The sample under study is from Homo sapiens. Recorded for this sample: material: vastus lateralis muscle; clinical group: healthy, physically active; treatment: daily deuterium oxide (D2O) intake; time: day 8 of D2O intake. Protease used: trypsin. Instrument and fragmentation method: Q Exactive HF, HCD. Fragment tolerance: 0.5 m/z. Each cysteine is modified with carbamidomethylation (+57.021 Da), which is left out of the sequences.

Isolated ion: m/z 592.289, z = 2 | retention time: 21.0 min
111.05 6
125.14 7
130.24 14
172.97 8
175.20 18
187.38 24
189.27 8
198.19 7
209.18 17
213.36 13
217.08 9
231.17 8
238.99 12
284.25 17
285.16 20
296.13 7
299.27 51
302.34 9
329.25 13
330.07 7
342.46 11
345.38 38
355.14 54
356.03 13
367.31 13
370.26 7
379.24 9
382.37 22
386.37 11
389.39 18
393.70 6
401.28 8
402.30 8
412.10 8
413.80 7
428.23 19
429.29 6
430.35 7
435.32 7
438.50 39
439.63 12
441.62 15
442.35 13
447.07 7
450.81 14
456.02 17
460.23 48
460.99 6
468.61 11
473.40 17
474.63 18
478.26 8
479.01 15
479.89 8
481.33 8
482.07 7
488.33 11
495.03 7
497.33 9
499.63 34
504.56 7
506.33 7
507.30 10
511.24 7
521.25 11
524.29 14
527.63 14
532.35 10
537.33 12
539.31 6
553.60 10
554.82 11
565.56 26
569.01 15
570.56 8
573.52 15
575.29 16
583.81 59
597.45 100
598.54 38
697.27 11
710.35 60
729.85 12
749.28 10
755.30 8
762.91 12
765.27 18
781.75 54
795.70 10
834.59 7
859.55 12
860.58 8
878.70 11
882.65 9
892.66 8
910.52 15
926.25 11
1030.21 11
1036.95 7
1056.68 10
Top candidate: EGDTALHDAVR
Probability correct: 99%
Chemical formula: C48H78N16O19 | Calculated monoisotopic mass: 1182.5629 Da | Share of listed intensity explained: 33% | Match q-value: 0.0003 | Taxon: Homo sapiens | Observed mass: 1182.563 Da
Peak identities: 597.45 -> y5, 710.35 -> y6, 781.75 -> y7, 299.27 -> y5^2, 460.23 -> y4, 598.54 -> y5+i, 345.38 -> y3, 499.63 -> y9^2, 187.38 -> b2, 175.20 -> y1, 284.25 -> b3-H2O, 910.52 -> b9, 302.34 -> b3, 882.65 -> y8, 892.66 -> b9-H2O